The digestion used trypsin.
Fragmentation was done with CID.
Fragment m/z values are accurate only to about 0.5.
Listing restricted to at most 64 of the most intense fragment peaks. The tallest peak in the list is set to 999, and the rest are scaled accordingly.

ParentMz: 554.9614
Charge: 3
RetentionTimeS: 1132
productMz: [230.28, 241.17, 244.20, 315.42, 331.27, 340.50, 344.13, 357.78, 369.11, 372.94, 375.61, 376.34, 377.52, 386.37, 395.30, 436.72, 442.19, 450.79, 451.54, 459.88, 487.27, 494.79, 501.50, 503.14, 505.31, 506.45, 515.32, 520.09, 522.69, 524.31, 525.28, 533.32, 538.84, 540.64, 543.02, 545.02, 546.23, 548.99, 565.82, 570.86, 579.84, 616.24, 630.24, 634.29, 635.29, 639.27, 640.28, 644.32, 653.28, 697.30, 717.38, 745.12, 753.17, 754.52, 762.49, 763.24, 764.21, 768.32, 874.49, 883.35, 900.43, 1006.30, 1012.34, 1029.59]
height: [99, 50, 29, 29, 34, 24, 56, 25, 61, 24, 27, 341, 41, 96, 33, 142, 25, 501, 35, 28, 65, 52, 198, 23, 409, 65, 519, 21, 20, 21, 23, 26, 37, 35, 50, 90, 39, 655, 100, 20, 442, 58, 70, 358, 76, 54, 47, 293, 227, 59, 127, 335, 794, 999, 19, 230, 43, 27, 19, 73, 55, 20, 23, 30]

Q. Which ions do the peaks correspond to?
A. 376.34 = y1, 505.31 = y2, 634.29 = y3, 763.24 = y4, 1006.30 = y7, 357.78 = b5^2, 900.43 = b7, 450.79 = b7^2, 1029.59 = b8, 515.32 = b8^2, 579.84 = b9^2, 644.32 = b10^2, 487.27 = y2-18, 386.37 = b6^2 or b1, 548.99 = parent-18^3, 377.52 = y1 M+1, 506.45 = y2 M+1, 635.29 = y3 M+1, 764.21 = y4 M+1

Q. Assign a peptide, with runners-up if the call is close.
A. [TMT6plex]-RPSSGGEEEEK[TMT6plex], probability 99%